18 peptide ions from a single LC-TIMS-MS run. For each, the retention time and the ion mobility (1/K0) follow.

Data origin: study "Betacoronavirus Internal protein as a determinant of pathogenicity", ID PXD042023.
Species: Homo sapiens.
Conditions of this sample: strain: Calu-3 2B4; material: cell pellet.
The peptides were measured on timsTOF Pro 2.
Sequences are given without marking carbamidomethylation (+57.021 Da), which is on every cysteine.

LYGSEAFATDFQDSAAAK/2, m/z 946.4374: 38.9 min, 1/K0 1.138
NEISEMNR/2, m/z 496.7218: 14.0 min, 1/K0 0.809
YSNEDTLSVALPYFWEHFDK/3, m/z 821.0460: 51.7 min, 1/K0 0.937
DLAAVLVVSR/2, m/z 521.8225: 41.4 min, 1/K0 0.875
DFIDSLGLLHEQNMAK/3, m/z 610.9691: 45.8 min, 1/K0 0.864
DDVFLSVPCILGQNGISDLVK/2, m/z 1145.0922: 55.5 min, 1/K0 1.278
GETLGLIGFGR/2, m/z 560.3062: 41.7 min, 1/K0 0.888
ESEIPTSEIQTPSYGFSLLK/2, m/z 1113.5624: 47.4 min, 1/K0 1.250
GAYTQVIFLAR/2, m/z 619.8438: 40.7 min, 1/K0 0.940
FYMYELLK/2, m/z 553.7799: 42.9 min, 1/K0 0.891
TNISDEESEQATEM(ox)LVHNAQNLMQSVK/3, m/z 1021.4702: 48.4 min, 1/K0 1.056
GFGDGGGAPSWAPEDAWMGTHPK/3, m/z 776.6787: 41.3 min, 1/K0 0.979
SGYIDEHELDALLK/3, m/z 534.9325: 42.8 min, 1/K0 0.787
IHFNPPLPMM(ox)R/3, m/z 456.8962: 36.0 min, 1/K0 0.721
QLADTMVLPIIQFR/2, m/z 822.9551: 52.2 min, 1/K0 1.065
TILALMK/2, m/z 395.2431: 35.1 min, 1/K0 0.750
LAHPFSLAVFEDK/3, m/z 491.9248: 40.7 min, 1/K0 0.778
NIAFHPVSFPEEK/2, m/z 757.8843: 35.1 min, 1/K0 1.036